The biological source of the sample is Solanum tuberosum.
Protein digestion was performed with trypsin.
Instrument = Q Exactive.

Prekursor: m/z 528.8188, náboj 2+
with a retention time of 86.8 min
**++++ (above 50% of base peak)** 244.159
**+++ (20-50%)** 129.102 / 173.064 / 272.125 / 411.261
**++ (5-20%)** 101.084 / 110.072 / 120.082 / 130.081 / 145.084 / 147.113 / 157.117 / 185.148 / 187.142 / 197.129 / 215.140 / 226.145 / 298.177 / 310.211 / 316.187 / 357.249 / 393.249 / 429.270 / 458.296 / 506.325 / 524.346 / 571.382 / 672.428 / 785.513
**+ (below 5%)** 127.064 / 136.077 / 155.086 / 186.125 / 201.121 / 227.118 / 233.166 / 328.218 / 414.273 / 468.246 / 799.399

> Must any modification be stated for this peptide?
No, none to report.

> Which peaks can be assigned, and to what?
{"y1-H2O": 129.102, "b3": 272.125, "y6": 672.428, "y7": 785.513, "TIT-H2O internal": 298.177, "y1": 147.113, "LTIT internal": 429.270, "TIT internal": 316.187, "y3": 357.249, "y4": 458.296, "y5": 571.382, "b5-H2O": 468.246}

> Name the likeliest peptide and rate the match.
* DGVLTITIPK, firm, 99%

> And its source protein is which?
SHSP domain-containing protein (KY290_010396, A0ABQ7VXP0), residues 206 to 215 (shared; other genes: 2).

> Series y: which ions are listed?
y1, y3, y4, y5, y6 and y7.